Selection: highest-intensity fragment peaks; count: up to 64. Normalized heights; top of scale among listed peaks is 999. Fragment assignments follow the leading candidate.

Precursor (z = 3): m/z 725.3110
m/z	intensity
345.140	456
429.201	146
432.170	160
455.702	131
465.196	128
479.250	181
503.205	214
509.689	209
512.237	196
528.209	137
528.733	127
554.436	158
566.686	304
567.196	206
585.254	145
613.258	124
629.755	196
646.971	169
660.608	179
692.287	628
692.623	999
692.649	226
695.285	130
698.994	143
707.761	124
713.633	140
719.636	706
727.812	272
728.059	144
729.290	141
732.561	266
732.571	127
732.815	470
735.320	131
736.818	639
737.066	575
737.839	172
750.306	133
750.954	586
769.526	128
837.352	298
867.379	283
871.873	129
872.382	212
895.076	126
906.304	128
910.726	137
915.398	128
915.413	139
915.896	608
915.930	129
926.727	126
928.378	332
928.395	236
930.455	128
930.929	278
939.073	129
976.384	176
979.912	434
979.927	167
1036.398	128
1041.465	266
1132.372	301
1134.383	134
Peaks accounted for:
585.254,y_9++
871.873,y_16++
915.398,y_17++ +S
979.912,y_18++ +E
345.140,b_3+ +SQE
432.170,b_4+ +S
479.250,y_8-H3PO4++
930.929,y_18-H3PO4++
528.209,b_6-H2O+
692.649,p-H3PO4+++
719.636,p-NH3+++
872.382,y_16++ isotope
Plausible peptides: {"SQESGGTESAANPT(ph)PS(ph)PIRK": "90%"}
Mods: phosphorylation on T14 and phosphorylation on S16; Calculated monoisotopic mass: 2172.9090 Da; Intensity explained: 20%; Bond coverage: 4 of 19; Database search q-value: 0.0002; Protein: G protein-regulated inducer of neurite outgrowth 3 (GPRIN3, Q6ZVF9); Protein positions: 568-587; Protein's organism: Homo sapiens; Measured neutral mass: 2172.911 Da; Residues the ladder does not order: S1-Q2, G5-A11, N12-K20

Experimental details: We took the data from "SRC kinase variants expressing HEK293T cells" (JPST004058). In terms of species, the sample is from Homo sapiens. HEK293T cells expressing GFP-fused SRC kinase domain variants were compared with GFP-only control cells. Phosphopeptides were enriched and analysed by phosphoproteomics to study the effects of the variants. Recorded for this sample: strain: HEK293T; material: cell lysate; extract: TiO2 phosphopeptide enrichment. Digested with trypsin.